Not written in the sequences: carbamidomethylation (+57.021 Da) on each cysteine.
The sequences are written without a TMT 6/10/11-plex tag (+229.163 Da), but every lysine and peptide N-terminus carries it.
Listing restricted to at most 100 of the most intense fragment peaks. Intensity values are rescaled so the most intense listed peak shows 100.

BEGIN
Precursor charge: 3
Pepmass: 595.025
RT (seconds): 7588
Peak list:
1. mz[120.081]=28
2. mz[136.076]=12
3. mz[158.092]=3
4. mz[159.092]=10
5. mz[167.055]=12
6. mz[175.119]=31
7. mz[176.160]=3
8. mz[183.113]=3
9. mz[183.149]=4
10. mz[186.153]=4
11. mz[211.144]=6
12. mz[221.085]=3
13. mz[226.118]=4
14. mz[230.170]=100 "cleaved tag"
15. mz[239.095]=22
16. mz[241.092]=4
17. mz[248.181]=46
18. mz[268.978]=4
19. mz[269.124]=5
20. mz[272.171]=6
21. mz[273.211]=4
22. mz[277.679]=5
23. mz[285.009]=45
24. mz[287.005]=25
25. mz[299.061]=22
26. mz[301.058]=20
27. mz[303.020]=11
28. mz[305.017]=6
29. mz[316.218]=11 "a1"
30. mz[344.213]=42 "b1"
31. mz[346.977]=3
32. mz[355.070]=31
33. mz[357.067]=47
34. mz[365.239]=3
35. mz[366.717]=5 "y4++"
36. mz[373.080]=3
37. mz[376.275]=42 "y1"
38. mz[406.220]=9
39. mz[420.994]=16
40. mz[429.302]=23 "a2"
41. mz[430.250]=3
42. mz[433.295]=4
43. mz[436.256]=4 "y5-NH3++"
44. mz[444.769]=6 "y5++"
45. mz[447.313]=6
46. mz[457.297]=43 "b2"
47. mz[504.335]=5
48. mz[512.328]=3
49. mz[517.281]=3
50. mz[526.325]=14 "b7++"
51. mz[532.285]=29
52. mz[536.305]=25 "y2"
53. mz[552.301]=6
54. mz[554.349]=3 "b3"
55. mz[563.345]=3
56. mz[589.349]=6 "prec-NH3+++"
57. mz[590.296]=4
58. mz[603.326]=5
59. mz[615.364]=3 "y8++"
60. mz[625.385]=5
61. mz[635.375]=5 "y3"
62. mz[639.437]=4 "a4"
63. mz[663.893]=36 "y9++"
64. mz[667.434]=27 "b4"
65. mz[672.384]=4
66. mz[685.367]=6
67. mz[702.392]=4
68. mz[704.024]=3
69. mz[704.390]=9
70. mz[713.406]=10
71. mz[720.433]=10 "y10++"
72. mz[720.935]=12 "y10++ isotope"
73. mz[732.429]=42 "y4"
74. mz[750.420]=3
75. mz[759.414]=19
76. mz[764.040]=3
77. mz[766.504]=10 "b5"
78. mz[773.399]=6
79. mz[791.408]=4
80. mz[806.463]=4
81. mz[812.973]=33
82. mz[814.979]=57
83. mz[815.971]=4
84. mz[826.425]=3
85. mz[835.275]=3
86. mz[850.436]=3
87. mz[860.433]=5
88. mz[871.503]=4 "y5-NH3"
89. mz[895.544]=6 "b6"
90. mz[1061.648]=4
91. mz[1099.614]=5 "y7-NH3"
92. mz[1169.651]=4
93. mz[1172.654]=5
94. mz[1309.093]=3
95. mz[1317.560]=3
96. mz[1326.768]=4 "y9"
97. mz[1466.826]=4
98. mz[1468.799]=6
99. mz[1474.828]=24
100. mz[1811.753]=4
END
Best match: NLPIVERPVCK (confidence 65%) / NLPLVERPVCK (confidence 35%)
Mass alone cannot separate the I and L versions.
Neutral mass: 1782.053 Da

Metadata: Sample organism: Homo sapiens. Enzyme: trypsin. The mass spectrometer used was Q Exactive, with HCD as the fragmentation method.